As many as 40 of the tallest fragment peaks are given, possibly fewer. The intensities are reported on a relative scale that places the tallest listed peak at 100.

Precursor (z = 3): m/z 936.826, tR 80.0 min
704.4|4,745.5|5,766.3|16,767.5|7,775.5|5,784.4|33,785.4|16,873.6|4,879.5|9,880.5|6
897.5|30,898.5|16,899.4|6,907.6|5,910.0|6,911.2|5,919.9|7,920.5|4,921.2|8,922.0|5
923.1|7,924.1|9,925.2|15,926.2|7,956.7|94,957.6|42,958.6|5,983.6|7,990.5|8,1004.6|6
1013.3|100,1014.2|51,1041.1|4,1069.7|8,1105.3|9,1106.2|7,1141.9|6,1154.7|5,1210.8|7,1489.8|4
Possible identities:
  AWLGTAAILPQYQGQGYGSAAMALLEK (90%)
Modifications: none
Formula: C128H198N32O37S
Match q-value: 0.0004
Source protein: Acetyltransferase, GNAT family (NCTC8181_01373, A0A2X2LZZ4)
Location: 80-106
Species: Streptococcus agalactiae
Observed mass: 2807.456 Da
Residues whose order the peaks leave open: A1-A6, P10-Y17, G18-A20, M22-K27
Peak assignments: y6 = 704.4 | y7 = 775.5 | y10 = 990.5 | y18++ = 956.7 | y19++ = 1013.3 | y20++ = 1069.7 | y21++ = 1105.3 | b8 = 784.4 | b9 = 897.5 | b17++ = 910.0 | b8-H2O = 766.3 | b9-H2O = 879.5 | b8-H2O isotope = 767.5 | b8 isotope = 785.4 | b9-H2O isotope = 880.5 | b9 isotope = 898.5

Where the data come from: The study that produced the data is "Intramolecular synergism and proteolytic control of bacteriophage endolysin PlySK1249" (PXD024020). The study covers Streptococcus agalactiae FSL S3-026 and Streptococcus dysgalactiae subsp. equisimilis SK1249. Protease used: trypsin. The fragment scans are low resolution (about ±0.5 m/z).